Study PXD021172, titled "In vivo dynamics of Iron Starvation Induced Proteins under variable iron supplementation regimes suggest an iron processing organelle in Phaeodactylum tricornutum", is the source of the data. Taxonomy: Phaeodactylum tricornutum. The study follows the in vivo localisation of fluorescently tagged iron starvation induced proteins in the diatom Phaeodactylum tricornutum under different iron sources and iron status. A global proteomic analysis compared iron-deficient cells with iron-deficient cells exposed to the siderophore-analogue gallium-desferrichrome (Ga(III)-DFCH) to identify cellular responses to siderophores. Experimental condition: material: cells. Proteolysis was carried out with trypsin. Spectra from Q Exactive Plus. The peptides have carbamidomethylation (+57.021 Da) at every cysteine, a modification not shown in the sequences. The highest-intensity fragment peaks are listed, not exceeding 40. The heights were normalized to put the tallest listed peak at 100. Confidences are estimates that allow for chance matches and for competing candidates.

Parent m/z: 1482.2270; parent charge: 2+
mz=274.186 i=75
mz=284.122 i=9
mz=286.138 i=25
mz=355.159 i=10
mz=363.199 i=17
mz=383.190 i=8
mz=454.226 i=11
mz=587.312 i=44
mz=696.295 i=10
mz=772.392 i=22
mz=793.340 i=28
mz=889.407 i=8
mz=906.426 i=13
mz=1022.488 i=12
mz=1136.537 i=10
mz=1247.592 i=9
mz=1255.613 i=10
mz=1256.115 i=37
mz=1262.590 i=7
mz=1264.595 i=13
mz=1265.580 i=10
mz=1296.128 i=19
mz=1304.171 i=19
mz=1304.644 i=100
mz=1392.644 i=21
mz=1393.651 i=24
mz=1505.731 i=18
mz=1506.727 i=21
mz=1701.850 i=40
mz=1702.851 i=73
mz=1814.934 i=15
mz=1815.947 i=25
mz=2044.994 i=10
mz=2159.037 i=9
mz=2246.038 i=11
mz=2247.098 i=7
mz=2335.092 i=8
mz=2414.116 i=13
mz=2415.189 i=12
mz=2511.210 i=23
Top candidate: AVDAPPPASNNDLPVIQQNSYGQPTDVR, fairly confident
Calculated mass: 2962.4421 Da | Precursor error: -0.9 ppm | Matched intensity: 58% | Protein: Uncharacterized protein (PTTT1_LOCUS2412, A0A8J9RY79) | Species: Phaeodactylum tricornutum | Precursor neutral mass: 2962.439 Da | Specificity: one end was not made by the enzyme | Order not shown by the fragments: A1-D3, A4-P5, P6-D12, P14-V15, S20-Y21, G22-Q23, P24-D26, V27-R28
Marked peaks:
mz=274.186 i=75 ann=y2
mz=284.122 i=9 ann=internal DAP
mz=286.138 i=25 ann=b3
mz=355.159 i=10 ann=n/a
mz=363.199 i=17 ann=internal APPP
mz=383.190 i=8 ann=internal VDAP
mz=454.226 i=11 ann=b5
mz=587.312 i=44 ann=y5
mz=696.295 i=10 ann=n/a
mz=772.392 i=22 ann=y7
mz=793.340 i=28 ann=n/a
mz=889.407 i=8 ann=n/a
mz=906.426 i=13 ann=n/a
mz=1022.488 i=12 ann=y9
mz=1136.537 i=10 ann=y10
mz=1247.592 i=9 ann=n/a
mz=1255.613 i=10 ann=y23(2+)
mz=1256.115 i=37 ann=n/a
mz=1262.590 i=7 ann=b13
mz=1264.595 i=13 ann=y11
mz=1265.580 i=10 ann=n/a
mz=1296.128 i=19 ann=n/a
mz=1304.171 i=19 ann=n/a
mz=1304.644 i=100 ann=n/a
mz=1392.644 i=21 ann=y12
mz=1393.651 i=24 ann=y12 isotope
mz=1505.731 i=18 ann=y13
mz=1506.727 i=21 ann=y13 isotope
mz=1701.850 i=40 ann=y15
mz=1702.851 i=73 ann=y15 isotope
mz=1814.934 i=15 ann=y16
mz=1815.947 i=25 ann=y16 isotope
mz=2044.994 i=10 ann=n/a
mz=2159.037 i=9 ann=n/a
mz=2246.038 i=11 ann=n/a
mz=2247.098 i=7 ann=n/a
mz=2335.092 i=8 ann=n/a
mz=2414.116 i=13 ann=n/a
mz=2415.189 i=12 ann=n/a
mz=2511.210 i=23 ann=n/a